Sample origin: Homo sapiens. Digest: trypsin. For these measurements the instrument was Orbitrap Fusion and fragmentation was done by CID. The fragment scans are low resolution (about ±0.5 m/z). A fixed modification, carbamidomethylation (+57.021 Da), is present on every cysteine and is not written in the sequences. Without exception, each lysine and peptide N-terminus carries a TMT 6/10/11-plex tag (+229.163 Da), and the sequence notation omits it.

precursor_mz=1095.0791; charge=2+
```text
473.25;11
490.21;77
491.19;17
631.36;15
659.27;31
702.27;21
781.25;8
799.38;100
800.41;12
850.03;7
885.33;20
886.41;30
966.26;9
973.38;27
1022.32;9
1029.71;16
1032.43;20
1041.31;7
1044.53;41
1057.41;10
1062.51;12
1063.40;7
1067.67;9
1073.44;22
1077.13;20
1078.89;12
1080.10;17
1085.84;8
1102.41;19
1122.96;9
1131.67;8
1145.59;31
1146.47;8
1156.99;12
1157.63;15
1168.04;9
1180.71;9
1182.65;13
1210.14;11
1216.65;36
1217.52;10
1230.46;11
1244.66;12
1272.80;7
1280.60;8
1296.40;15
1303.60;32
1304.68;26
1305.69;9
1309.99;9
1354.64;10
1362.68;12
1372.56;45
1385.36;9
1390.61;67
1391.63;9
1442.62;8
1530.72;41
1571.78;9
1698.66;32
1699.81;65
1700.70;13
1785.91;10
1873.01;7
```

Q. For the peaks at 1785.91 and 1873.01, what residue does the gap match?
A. The difference is 87.10, which corresponds to serine (S), residue mass 87.03.

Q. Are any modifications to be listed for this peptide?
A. Negative.

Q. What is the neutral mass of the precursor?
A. Taking the proton mass 1.00728 off the m/z and then multiplying by 2 gives 2188.144 Da.

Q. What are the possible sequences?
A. SSSPAPEFLASSPPDNK [0.99]

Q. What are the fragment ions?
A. 490.21 is y2; 702.27 is y4; 799.38 is y5; 886.41 is y6; 973.38 is y7; 1044.53 is y8; 1157.63 is y9; 1530.72 is y12; 1698.66 is y14; 850.03 is y14++; 1785.91 is y15; 1873.01 is y16; 491.19 is b3; 659.27 is b5; 885.33 is b7; 1032.43 is b8; 1145.59 is b9; 1216.65 is b10; 1303.60 is b11; 1390.61 is b12; 1699.81 is b15; 781.25 is y5-H2O; 1372.56 is b12-H2O; 631.36 is a5; 1362.68 is a12; 473.25 is y2-NH3 or b3-H2O; 1085.84 is prec-H2O++; 800.41 is y5 M+1; 1146.47 is b9 M+1; 1217.52 is b10 M+1; 1391.63 is b12 M+1; 1700.70 is b15 M+1

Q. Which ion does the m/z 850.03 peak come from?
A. The ion y14++ accounts for m/z 850.03: the last 14 residues (PAPEFLASSPPDNK), charge 2+.

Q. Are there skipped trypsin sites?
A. No.